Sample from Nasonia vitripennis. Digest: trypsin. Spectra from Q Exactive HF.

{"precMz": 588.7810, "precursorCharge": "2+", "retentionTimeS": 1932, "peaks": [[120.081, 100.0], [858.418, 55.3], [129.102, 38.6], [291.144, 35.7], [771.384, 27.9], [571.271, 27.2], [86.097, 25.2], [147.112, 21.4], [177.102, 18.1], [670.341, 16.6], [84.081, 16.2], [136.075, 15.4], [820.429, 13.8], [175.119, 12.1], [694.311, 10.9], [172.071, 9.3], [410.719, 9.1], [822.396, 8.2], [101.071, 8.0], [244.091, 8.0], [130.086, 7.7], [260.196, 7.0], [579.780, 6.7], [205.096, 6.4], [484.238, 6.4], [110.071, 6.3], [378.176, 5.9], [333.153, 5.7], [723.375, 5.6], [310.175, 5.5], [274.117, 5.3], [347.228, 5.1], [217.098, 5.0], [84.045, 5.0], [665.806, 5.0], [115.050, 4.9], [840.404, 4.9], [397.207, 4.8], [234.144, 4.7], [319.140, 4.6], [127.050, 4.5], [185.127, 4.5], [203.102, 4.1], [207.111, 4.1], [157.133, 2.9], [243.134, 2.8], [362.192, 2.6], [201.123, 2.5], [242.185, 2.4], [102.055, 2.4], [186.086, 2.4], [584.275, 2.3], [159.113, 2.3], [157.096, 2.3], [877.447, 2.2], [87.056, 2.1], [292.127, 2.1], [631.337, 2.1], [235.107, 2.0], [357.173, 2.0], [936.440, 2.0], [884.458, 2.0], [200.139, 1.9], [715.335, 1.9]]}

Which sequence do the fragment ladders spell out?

Charge 2+ and m/z 588.7810 put the neutral mass of the precursor at 1175.547 Da.

y ladder (C-terminus first), start = water + proton (19.018):
y1 147.112: +128.094 = K
y2 310.175: +163.063 = Y
y3 397.207: +87.032 = S
y4 484.238: +87.031 = S
y5 571.271: +87.033 = S
y6 670.341: +99.070 = V
y7 771.384: +101.043 = T
y8 858.418: +87.034 = S
Gap between the last y ion and the whole peptide (MH+): 318.14 = an unresolved gap

Take a proton (1.007) as the start and read the b series from the N-terminus:
b ion 115.050: +114.043 = maybe N, or G + G
b ion 172.071: +57.021 = G
b ion 319.140: +147.069 = F

Partial sequence: [114.043]GFSTVSSSYK.

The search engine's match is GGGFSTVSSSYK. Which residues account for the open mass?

114.043 Da is GG, whose residues add up to 114.043.
The whole peptide comes to 1175.546 Da, against 1175.547 measured.

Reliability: 0.99
Fragment ions:
imm(K-NH3) 84.081
a2 87.056
b2 115.050
imm(F) 120.081
y1-H2O 129.102
y1-NH3 130.086
imm(Y) 136.075
y1 147.112
b3 172.071
internal GF-CO 177.102
internal TV 201.123
internal GF 205.096
internal FS-CO 207.111
internal FS-H2O 217.098
internal FS 235.107
internal GFS-H2O 274.117
a4 291.144
internal GFS 292.127
y2 310.175
b4 319.140
y3 397.207
y4 484.238
y5 571.271
y6 670.341
y7 771.384
y8-H2O 840.404
y8 858.418